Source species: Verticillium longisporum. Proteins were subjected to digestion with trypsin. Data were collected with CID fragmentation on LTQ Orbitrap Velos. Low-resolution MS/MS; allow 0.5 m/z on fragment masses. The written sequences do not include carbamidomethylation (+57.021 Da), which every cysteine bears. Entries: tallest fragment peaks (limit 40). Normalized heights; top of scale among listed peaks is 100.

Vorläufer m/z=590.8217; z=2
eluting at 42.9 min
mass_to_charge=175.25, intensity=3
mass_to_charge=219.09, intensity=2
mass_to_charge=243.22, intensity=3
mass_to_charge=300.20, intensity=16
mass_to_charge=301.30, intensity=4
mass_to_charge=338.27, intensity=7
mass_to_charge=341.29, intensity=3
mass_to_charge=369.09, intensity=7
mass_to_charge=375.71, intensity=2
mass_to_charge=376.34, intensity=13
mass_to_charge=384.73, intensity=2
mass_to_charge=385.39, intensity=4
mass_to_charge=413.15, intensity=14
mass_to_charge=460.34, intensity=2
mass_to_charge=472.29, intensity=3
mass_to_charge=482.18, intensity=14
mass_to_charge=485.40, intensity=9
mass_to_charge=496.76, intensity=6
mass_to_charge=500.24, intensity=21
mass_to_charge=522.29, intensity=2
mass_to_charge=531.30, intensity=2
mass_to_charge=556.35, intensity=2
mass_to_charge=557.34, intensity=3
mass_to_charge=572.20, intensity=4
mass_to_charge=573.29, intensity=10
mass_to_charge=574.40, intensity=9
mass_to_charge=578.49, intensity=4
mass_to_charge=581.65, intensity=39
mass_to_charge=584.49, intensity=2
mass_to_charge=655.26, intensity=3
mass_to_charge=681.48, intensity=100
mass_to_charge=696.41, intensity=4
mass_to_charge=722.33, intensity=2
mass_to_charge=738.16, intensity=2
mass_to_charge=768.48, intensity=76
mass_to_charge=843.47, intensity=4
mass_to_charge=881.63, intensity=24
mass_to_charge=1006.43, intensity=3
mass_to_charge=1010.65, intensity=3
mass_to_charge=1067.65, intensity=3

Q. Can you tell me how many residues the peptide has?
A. Its length is 10 residues.

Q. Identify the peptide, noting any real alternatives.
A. LGELSPVFYR
Estimated confidence: 0.99

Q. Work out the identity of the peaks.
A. {"175.25": "y_1", "300.20": "b_3", "338.27": "y_2", "341.29": "y_5++", "384.73": "y_6++", "385.39": "a_4", "413.15": "b_4", "472.29": "a_5", "482.18": "b_5-H2O", "485.40": "y_3", "500.24": "b_5", "581.65": "parent-H2O++", "584.49": "y_4", "681.48": "y_5", "696.41": "b_7", "768.48": "y_6", "843.47": "b_8", "881.63": "y_7", "1006.43": "b_9", "1010.65": "y_8", "1067.65": "y_9"}